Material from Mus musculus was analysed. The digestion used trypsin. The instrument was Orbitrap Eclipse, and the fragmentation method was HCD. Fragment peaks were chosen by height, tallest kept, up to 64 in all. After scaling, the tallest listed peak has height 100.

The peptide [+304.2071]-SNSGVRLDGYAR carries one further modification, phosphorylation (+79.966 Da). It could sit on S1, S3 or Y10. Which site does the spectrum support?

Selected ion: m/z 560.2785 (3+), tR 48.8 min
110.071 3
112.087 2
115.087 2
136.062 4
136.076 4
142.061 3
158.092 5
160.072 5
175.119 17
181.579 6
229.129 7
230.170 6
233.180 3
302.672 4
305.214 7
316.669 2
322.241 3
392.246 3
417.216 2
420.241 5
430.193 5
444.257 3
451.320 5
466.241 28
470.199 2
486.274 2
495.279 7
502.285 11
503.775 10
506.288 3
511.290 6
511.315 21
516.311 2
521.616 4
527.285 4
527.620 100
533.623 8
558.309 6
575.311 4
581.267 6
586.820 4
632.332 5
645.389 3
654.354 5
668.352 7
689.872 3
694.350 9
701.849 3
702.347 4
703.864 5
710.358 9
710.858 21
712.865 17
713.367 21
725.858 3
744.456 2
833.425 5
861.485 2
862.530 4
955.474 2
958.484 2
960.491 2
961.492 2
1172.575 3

Judged by b1 at 392.246 and b2 at 506.288, the fit is to S3 and not to S1. Take y4 at 466.241, y9++ at 503.775 and y6 at 694.350: this evidence fits S3 and not Y10. The site of modification is S3; the peptide is [+304.2071]-SNS[+79.9663]GVRLDGYAR.

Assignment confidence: secure
Fragment matches: 175.12 (y1) | 466.24 (y4) | 581.27 (y5) | 694.35 (y6) | 503.78 (y9++) | 392.25 (b1) | 506.29 (b2) | 158.09 (y1-NH3) | 229.13 (y2-NH3) | 833.43 (y7-NH3) | 417.22 (y7-NH3++) | 575.31 (b3-H3PO4) | 632.33 (b4-H3PO4) | 444.26 (b6-H3PO4++) | 558.31 (b8-H3PO4++) | 586.82 (b9-H3PO4++) | 668.35 (b10-H3PO4++) | 703.86 (b11-H3PO4++) | 527.62 (prec-H3PO4+++) | 112.09 (imm. R-NH3) | 136.08 (imm. Y) | 305.21 (whole tag)